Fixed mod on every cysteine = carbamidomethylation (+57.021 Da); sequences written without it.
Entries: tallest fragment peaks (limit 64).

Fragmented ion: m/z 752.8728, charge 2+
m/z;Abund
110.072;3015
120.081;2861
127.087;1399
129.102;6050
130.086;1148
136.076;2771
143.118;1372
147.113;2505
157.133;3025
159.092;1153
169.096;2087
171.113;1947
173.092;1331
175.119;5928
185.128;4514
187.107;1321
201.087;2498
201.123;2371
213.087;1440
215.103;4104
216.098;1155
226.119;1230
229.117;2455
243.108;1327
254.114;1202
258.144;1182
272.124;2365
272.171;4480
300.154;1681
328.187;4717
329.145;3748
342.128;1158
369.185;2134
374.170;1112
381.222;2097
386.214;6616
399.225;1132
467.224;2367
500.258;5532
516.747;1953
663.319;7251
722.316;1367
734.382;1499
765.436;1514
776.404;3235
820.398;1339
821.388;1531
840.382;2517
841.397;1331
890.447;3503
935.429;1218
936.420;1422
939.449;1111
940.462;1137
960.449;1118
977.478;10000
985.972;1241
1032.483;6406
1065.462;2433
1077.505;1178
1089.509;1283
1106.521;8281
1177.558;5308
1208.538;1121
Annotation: 175.119: y1 +R; 386.214: y3 +PN; 500.258: y4 +N; 663.319: y5 +Y; 776.404: y6 +L; 890.447: y7 +N; 977.478: y8 +S; 1106.521: y9 +E; 1177.558: y10 +A; 215.103: b2 +VD; 328.187: b3 +L; 399.225: b4 +A; 369.185: y3-17; 960.449: y8-17; 187.107: a2; 157.133: int. LA-28; 173.092: int. AE-28; 185.128: int. LA; 201.087: int. AE; 201.123: int. DL-28; 229.117: int. DL; 300.154: int. DLA; 136.076: Y immonium
Interpretation: VDLAESNLYNPNR (confidence 99%)
Modified residues: none | Elemental formula: C64H101N19O23 | Error: -0.5 ppm | Intensity explained: 53% | Bond coverage: 10 of 12 | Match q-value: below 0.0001 | From protein: Dynamin-like GTPase OPA1, mitochondrial (DPMN_131210, A0A9D4H466) | Protein positions: 531-543 | Precursor neutral mass: 1503.731 Da

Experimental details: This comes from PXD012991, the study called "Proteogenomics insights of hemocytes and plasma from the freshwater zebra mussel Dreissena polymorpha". The biological source of the sample is Dreissena polymorpha. Proteins run briefly into SDS-PAGE, excised as a single band, trypsin digested; peptides analysed by LC-MS/MS on a Q Exactive HF. The sample was digested using trypsin.